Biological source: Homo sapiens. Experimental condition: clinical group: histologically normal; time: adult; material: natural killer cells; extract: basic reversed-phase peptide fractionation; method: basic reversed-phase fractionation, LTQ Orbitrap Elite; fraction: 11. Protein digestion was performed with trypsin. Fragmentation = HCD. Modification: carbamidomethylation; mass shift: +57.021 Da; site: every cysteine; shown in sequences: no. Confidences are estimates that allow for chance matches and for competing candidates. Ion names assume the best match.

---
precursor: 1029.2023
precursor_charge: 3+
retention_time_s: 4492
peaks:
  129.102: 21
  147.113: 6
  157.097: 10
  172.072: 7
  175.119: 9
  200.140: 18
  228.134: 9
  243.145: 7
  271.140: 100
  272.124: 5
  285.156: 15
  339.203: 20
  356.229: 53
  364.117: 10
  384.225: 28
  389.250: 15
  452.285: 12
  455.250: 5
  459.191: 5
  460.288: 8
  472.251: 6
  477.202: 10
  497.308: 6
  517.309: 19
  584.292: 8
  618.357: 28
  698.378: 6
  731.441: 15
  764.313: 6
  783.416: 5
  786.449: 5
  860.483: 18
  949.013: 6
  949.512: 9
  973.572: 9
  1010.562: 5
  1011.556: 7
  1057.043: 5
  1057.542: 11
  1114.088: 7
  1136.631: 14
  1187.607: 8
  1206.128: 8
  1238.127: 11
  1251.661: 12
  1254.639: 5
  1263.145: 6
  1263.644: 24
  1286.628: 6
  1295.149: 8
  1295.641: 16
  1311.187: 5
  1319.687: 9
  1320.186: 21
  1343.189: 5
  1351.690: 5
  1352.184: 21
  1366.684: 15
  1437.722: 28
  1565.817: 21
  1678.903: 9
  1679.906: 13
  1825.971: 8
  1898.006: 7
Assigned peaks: 271.140 (b3), 356.229 (a4), 618.357 (y7), 384.225 (b4), 1437.722 (y14), 129.102 (a2), 1320.186 (y25-CH4SO^2 13C), 1565.817 (y15), 517.309 (y6), 860.483 (y9), 200.140 (internal KA), 1295.641 (y24^2 13C), 731.441 (y8), 389.250 (y4), 285.156 (internal GNI), 1366.684 (y13), 1136.631 (y11), 1679.906 (y16 13C), 1251.661 (y12), 1057.542 (y20^2 13C), 157.097 (b2), 364.117 (internal DTM[Oxidation]), 477.202 (internal IDTM[Oxidation]), 973.572 (y10), 949.512 (y18^2 13C), 1319.687 (y25-CH4SO^2), 228.134 (internal NI), 1678.903 (y16), 1825.971 (y17), 460.288 (y5), 1295.149 (y24^2), 172.072 (internal GN), 243.145 (a3), 949.013 (y18^2), 1263.145 (y24-CH4SO^2), 497.308 (b5), 147.113 (y1), 1286.628 (y24-NH3^2), 783.416 (y15^2), 1351.690 (y25^2), 1057.043 (y20^2)
Top candidate: VGNIIDTM[Oxidation]ITDAFLKADDYIEITGAGGKK 99%
Chemical formula: C136H221N33O46S | Residues whose order the peaks leave open: V1-G2, D6-I9, T10-D11, G26-K28